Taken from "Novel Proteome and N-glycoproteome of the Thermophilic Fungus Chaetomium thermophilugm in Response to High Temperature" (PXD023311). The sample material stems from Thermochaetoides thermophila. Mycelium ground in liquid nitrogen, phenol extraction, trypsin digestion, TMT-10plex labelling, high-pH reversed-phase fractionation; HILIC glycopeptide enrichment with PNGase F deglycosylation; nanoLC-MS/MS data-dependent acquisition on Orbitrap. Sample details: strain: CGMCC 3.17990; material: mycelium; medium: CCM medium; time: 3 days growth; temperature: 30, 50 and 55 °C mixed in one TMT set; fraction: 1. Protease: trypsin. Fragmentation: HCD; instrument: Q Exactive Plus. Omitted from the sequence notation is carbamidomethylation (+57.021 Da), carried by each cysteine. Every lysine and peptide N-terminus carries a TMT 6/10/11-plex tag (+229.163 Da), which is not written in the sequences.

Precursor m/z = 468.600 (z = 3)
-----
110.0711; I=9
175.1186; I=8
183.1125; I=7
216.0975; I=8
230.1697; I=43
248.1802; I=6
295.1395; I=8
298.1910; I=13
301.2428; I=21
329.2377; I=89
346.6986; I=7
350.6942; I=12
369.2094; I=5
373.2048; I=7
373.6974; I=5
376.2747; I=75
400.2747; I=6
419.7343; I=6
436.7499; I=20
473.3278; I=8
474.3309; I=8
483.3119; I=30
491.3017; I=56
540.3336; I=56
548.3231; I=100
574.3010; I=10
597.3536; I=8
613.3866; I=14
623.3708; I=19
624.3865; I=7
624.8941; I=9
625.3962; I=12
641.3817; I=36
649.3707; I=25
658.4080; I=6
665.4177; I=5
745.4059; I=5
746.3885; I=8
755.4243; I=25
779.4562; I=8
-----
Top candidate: VPGGTNTGDK, very strong, 99%
Elemental formula: C54[13C]8H104N14[15N]2O20
Theoretical neutral mass: 1402.7822 Da
Matched intensity: 77%
Source protein: DnaJ homolog 1, mitochondrial (CTHT_0030270, G0S3Q7)
Protein positions: 363-372
Taxon: Chaetomium thermophilum
Assignments:
- internal TN, 216.10
- cleaved tag, 230.17
- a(1), 301.24
- b(1), 329.24
- y(5)-H2O++, 373.20
- y(5)-NH3++, 373.70
- y(1), 376.27
- b(3), 483.31
- y(2), 491.30
- b(4), 540.33
- y(3), 548.32
- a(5), 613.39
- b(5)-H2O, 623.37
- b(5), 641.38
- y(4), 649.37
- y(5)-H2O, 745.41
- y(5)-NH3, 746.39
- b(6), 755.42